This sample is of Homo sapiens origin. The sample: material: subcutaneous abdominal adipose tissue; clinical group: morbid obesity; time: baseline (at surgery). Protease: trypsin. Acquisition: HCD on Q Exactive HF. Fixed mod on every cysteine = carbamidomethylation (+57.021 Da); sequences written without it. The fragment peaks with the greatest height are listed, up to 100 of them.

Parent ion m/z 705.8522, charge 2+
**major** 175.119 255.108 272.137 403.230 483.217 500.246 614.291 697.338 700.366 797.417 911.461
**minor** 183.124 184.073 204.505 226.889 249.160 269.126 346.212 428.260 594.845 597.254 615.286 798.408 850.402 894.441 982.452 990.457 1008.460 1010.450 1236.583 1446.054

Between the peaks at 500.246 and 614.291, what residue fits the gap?
gap=114.045; residue=asparagine (N); residue mass=114.043

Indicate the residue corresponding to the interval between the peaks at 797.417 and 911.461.
Subtraction gives 114.044, which matches the residue mass of asparagine (N) (114.043).

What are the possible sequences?
#1 RDIDNPPAEVER	near certain

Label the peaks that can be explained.
500.246,b4
175.119,y1
797.417,y7
911.461,y8
614.291,b5
403.230,y3
483.217,b4-17
697.338,p-17^2
272.137,b2
700.366,y6
255.108,b2-17
1236.583,b11
894.441,y8-17
990.457,b9-18

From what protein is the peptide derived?
Perilipin-1 (PLIN1, O60240), residues 417 to 428.

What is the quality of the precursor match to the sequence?
The theoretical m/z is 705.8522, which gives an error of 0.0 ppm.

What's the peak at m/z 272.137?
The peak at m/z 272.137 is the ion b2, which here means the first 2 residues (RD), charge 1+.